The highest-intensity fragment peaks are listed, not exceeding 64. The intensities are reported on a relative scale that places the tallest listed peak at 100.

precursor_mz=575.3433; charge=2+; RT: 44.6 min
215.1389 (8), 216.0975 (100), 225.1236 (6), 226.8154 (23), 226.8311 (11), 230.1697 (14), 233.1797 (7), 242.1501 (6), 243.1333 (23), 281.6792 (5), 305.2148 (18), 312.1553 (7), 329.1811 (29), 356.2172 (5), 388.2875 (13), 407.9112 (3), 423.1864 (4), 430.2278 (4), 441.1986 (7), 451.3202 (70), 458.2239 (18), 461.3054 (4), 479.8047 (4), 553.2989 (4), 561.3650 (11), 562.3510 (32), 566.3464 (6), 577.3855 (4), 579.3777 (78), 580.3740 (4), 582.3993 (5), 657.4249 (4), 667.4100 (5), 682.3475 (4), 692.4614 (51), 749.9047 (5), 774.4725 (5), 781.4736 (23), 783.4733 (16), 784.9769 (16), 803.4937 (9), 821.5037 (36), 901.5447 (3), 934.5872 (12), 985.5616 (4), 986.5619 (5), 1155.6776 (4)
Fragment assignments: 215.1389 -> internal IE-CO, 216.0975 -> b2, 225.1236 -> internal IE-H2O, 242.1501 -> internal QI, 243.1333 -> internal IE, 305.2148 -> tag ion, 312.1553 -> b3-NH3, 329.1811 -> b3, 356.2172 -> internal IEI, 430.2278 -> a4, 441.1986 -> b4-NH3, 451.3202 -> y1, 458.2239 -> b4, 553.2989 -> b5-H2O, 561.3650 -> y2-H2O, 562.3510 -> y2-NH3, 579.3777 -> y2, 692.4614 -> y3, 803.4937 -> y4-H2O, 821.5037 -> y4, 934.5872 -> y5
Proposed peptide: SQIEIQK[+304.2071]
Conf.: 99%
Modified residues: a TMTpro tag on K7
Molecular formula: C44[13C]7H89N11[15N]2O16
Calculated mass: 1148.6726 Da
Intensity explained: 73%
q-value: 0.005
Protein: OmpH protein (ompH, Q6MMX8)
Location: 103-109
Species: Bdellovibrio bacteriovorus
Precursor neutral mass: 1148.672 Da

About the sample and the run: enzyme=trypsin. The instrument was Orbitrap Fusion Lumos.